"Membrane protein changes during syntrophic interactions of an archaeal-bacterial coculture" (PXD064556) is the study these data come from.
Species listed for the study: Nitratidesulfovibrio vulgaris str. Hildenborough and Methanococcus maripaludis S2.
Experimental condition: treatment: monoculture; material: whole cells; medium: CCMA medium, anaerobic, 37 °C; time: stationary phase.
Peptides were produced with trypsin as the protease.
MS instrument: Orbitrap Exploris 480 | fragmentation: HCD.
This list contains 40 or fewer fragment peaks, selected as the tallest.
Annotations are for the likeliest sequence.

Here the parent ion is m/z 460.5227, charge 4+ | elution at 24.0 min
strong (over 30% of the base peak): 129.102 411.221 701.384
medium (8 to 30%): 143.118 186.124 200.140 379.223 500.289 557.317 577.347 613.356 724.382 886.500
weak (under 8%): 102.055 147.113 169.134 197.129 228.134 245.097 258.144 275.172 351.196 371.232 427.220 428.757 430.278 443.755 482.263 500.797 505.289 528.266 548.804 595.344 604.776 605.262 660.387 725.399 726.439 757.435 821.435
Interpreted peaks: 147.113 (y1), 275.172 (y2), 701.384 (y6), 351.196 (y6^2), 886.500 (y8), 443.755 (y8^2), 557.317 (y10^2), 371.232 (b3), 613.356 (b5), 726.439 (b6), 129.102 (y1-H2O), 258.144 (y2-NH3), 548.804 (y10-NH3^2), 595.344 (b5-H2O), 427.220 (int(PSLE)), 102.055 (imm(E))
Peptide call: IKELEINLGKPSLEQK
Probability: 99%
Theoretical neutral mass: 1838.0513 Da; Protein match: Valine--tRNA ligase (valS, Q6LZP0); Protein positions: 787-802
Probable co-eluting peptide: VPM[Oxidation]FAIAR/2 at m/z 460.76, with 197.129 (b2), 430.278 (y4), 577.347 (y5), 724.382 (y6), 821.435 (y7)